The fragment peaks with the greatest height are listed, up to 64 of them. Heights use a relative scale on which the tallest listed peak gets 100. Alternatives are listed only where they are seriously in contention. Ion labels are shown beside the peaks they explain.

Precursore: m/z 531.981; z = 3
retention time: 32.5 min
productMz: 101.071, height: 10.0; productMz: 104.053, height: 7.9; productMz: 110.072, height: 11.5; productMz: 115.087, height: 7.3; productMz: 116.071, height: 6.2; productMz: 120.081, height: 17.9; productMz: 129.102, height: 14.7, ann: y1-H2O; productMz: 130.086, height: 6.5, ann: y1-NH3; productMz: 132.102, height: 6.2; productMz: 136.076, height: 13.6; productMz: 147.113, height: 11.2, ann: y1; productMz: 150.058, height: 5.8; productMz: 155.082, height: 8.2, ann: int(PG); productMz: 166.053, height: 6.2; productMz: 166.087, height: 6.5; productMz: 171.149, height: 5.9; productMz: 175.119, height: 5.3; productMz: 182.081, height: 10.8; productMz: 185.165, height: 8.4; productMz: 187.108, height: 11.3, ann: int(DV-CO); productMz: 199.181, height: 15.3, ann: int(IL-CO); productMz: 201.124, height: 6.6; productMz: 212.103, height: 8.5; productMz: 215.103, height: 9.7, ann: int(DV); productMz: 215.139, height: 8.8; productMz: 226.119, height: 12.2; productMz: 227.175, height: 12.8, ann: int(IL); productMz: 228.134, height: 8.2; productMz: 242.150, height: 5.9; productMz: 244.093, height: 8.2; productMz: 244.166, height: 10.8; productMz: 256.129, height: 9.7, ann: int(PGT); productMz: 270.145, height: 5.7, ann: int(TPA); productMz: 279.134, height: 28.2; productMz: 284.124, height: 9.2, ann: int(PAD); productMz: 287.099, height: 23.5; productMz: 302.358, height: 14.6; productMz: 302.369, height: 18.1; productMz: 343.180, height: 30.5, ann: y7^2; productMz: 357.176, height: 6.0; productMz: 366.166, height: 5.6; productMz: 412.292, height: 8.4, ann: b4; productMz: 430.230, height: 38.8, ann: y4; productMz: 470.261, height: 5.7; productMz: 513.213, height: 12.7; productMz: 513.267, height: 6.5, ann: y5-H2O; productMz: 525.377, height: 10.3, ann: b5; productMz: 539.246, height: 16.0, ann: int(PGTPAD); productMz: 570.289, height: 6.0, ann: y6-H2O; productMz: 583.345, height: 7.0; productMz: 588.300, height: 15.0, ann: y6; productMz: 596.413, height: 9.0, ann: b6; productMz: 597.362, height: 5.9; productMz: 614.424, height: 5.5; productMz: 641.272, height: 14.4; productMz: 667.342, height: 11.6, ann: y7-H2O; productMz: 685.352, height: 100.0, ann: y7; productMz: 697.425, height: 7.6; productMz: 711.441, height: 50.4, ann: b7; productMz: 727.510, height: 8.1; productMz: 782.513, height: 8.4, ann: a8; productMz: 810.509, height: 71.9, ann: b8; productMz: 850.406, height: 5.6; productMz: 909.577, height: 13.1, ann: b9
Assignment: KGILIADVVPGTPADK
Posterior probability: 0.99
Mods: none; Theoretical neutral mass: 1592.9138 Da; Matched intensity: 58%; Bonds covered: 9 of 15

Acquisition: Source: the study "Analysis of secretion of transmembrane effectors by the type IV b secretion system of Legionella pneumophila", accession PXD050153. Sample organism: Legionella pneumophila. Digestion of the proteins employed trypsin. The fragmentation method was HCD, and the measurements were made on Q Exactive.